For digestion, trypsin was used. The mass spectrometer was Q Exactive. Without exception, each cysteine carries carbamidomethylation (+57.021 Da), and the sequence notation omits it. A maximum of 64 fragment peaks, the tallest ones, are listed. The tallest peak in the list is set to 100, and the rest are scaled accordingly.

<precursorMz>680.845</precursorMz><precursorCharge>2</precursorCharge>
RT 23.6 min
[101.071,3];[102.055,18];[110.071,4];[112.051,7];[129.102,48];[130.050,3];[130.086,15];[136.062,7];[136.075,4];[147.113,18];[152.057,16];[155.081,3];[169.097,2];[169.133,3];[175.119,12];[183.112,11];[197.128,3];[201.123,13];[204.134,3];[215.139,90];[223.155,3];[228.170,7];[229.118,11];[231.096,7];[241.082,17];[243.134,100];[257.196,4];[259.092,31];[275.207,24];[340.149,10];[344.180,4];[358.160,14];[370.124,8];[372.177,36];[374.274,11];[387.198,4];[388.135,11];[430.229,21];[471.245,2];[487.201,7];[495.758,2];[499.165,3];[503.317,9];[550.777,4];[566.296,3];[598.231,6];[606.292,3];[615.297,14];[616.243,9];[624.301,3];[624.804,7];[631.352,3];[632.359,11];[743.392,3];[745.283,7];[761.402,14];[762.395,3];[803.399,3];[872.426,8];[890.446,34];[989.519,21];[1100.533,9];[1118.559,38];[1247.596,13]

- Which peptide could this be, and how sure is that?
  IEEVEEEEVKK (confidence 99%)

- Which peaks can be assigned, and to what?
  102.055 = immonium E, 129.102 = y1-18, 130.086 = y1-17, 147.113 = y1, 201.123 = EV-28 internal, 215.139 = a2, 228.170 = VK internal, 229.118 = EV internal, 231.096 = EE-28 internal, 241.082 = EE-18 internal, 243.134 = b2, 257.196 = y2-18, 259.092 = EE internal, 275.207 = y2, 340.149 = EEV-18 internal, 344.180 = a3, 358.160 = EEV internal, 370.124 = EEE-18 internal, 372.177 = b3, 374.274 = y3, 388.135 = EEE internal, 471.245 = b4, 487.201 = EEVE internal, 503.317 = y4, 550.777 = y9-18(2+), 615.297 = y10-18(2+), 624.301 = y10(2+), 632.359 = y5, 743.392 = y6-18, 761.402 = y6, 872.426 = y7-18, 890.446 = y7, 989.519 = y8, 1100.533 = y9-18, 1118.559 = y9, 1247.596 = y10

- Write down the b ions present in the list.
  b2, b3 and b4.

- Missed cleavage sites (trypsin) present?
  1 missed: after K10.

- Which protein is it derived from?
  Histidine kinase/HSP90-like ATPase domain-containing protein (PANT1444_LOCUS2762, A0A6T7NR60), residues 242 to 252; the same sequence is also encoded elsewhere (other genes: 1).